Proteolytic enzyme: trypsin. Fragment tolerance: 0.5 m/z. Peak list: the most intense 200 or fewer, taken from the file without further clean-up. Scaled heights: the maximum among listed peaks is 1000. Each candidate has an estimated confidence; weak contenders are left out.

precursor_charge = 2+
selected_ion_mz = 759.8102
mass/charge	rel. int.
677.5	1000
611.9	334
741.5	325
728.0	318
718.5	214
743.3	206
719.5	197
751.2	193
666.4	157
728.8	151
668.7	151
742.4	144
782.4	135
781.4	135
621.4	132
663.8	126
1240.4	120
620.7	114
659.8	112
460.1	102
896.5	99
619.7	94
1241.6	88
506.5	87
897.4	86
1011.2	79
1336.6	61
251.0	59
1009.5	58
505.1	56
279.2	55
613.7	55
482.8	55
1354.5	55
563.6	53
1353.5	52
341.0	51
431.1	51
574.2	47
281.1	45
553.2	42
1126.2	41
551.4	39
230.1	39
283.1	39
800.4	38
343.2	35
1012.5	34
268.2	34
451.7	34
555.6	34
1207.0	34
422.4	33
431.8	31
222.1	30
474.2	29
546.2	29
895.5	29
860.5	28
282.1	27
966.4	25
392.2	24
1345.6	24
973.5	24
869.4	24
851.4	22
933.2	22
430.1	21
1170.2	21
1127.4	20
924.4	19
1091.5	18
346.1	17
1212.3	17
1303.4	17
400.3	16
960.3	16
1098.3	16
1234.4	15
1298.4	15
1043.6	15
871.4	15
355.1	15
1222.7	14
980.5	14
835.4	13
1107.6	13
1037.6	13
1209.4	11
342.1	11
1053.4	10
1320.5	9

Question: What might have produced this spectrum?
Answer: RKHEDDDDNDIM[+15.9949] 0.99

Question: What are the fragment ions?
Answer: b2-NH3+ = 268.2, y2+ = 279.2, b3+ = 422.4, b8++ = 506.5, b4+ = 551.4, b10-H2O++ = 611.9, b10++ = 620.7, b5+ = 666.4, b11++ = 677.5, parent-H2O++ = 751.2, b6+ = 781.4, b7+ = 896.5, b10+ = 1240.4, b10+ iso1 = 1241.6, b11-NH3+ = 1336.6, y11-NH3+ = 1345.6, b11+ = 1353.5, b11+ iso1 = 1354.5